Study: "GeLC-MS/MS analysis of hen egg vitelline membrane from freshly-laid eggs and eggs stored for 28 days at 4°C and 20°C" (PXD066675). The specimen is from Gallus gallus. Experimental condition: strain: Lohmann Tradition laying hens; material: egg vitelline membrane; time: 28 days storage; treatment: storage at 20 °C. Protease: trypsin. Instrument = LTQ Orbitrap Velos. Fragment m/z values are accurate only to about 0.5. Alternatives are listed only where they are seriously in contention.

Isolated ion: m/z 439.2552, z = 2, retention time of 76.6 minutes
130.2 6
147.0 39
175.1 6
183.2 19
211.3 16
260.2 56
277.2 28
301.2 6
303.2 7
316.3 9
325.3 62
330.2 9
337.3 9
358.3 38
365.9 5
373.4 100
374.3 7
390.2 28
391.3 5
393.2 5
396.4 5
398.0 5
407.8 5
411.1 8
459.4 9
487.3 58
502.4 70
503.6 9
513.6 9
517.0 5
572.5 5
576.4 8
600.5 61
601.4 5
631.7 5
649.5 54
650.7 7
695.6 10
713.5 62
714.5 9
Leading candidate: EVFELLK (confidence 99%)
Modified residues: none
Elemental formula: C42H68N8O12
Share of listed intensity explained: 69%
Bonds covered: 5 of 6
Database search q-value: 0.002
Observed mass: 876.496 Da
Annotated peaks:
130.2 y1-NH3
147.0 y1
211.3 b2-H2O
260.2 y2
316.3 y5-H2O²⁺
325.3 y5²⁺
358.3 b3-H2O
373.4 y3
374.3 y3 13C
487.3 b4-H2O
502.4 y4
503.6 y4 13C
649.5 y5
650.7 y5 13C
713.5 b6-H2O
714.5 b6-H2O 13C